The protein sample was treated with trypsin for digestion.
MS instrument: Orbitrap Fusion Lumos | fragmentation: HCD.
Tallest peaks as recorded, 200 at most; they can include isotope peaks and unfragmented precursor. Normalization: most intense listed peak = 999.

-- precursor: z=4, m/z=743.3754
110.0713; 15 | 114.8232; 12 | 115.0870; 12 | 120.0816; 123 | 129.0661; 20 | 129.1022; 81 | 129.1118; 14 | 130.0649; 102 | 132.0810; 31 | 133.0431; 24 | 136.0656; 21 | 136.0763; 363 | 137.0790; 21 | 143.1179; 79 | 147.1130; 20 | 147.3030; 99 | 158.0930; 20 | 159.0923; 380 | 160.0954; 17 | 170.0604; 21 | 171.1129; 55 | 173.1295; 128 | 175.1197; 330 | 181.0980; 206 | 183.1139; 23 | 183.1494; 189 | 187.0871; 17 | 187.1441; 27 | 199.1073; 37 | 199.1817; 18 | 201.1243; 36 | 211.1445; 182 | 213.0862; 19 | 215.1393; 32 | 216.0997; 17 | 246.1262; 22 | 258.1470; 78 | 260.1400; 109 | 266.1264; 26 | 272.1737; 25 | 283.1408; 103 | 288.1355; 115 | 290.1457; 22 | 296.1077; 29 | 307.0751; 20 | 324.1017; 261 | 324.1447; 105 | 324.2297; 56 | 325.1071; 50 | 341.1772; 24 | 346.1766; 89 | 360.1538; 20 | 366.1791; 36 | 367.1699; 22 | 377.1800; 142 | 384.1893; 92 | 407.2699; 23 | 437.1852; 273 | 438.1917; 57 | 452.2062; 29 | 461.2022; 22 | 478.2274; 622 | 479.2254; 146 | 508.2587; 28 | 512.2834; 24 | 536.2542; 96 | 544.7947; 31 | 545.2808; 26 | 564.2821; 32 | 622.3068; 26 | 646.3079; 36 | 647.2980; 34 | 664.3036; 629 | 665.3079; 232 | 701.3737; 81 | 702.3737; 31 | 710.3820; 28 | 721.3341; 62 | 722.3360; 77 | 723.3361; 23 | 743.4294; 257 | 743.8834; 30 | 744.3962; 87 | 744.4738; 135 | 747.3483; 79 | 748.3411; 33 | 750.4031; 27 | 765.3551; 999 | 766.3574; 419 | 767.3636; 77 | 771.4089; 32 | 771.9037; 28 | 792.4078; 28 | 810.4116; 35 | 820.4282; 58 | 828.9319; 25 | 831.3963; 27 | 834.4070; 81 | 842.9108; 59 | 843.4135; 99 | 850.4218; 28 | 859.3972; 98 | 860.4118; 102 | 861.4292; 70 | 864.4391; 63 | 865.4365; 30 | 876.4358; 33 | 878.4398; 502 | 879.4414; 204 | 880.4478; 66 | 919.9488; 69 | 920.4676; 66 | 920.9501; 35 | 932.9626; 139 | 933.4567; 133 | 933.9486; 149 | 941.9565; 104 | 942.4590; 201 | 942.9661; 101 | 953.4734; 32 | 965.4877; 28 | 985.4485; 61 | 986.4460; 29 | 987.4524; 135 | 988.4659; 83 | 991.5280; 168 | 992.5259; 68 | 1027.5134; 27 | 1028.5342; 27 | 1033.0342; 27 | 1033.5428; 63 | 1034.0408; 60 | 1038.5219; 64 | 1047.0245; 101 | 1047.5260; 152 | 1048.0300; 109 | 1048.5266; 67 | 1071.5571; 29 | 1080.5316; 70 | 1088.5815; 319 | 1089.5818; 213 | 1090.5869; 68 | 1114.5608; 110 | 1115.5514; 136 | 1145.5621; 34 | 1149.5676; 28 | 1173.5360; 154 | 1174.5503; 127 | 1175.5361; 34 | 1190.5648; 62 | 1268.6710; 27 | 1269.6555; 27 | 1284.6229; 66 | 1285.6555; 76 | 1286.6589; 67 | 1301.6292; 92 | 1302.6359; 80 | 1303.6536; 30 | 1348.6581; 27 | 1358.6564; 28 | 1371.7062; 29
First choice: YC[Carbamidomethyl]LVWHQWKPGQTPTPLITWTSDR (confidence 0.99)
Formula: C138H200N36O36S
Mass error: +2.6 ppm
Intensity explained: 70%
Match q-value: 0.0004
Precursor neutral mass: 2969.472 Da
Residues whose order the peaks leave open: Y1-C2, P10-T13, P14-T15
Explained peaks: {"765.36": "y6", "664.30": "y5", "478.23": "y4", "878.44": "y7", "766.36": "y6 13C", "159.09": "imm W", "136.08": "imm Y", "175.12": "y1", "1088.58": "y9", "437.19": "b3", "324.10": "b2", "665.31": "y5 13C", "1089.58": "y9 13C", "181.10": "int. TP-H2O", "879.44": "y7 13C", "942.46": "b15^2+ 13C", "183.15": "int. PL-CO", "211.14": "int. PL", "991.53": "y8", "1173.54": "b8", "1047.53": "b17^2+ 13C", "377.18": "y3", "932.96": "b15-H2O^2+", "987.45": "b7", "933.46": "b15-H2O^2+ 13C", "288.14": "int. TW", "260.14": "int. TW-CO", "1048.03": "b17^2+ 13C2", "324.14": "y5-NH3^2+", "941.96": "b15^2+", "283.14": "int. PGQ", "1047.02": "b17^2+", "942.97": "b15^2+ 13C2", "843.41": "b13^2+ 13C", "859.40": "b6", "536.25": "b4", "384.19": "int. PGQT", "1301.63": "b9", "834.41": "b13-NH3^2+", "1302.64": "b9 13C", "747.35": "y6-H2O", "767.36": "y6 13C2", "722.34": "b5", "992.53": "y8 13C", "1090.59": "y9 13C2", "1048.53": "b17^2+ 13C3", "880.45": "y7 13C2", "1038.52": "b17-NH3^2+", "842.91": "b13^2+", "438.19": "b3 13C", "324.23": "int. PLI", "171.11": "int. TP-CO", "325.11": "b2 13C", "199.11": "int. TP", "215.14": "int. IT", "544.79": "y9^2+", "296.11": "a2", "452.21": "int. WHQ", "1071.56": "y9-NH3", "508.26": "a4", "187.14": "int. IT-CO", "831.40": "a6", "1269.66": "y11-NH3", "1268.67": "y11-H2O", "266.13": "int. HQ", "133.04": "imm C(cam)", "723.34": "b5 13C", "290.15": "y2", "461.20": "y4-NH3", "137.08": "imm Y 13C", "360.15": "y3-NH3", "158.09": "y1-NH3", "160.10": "imm W 13C", "110.07": "imm H"}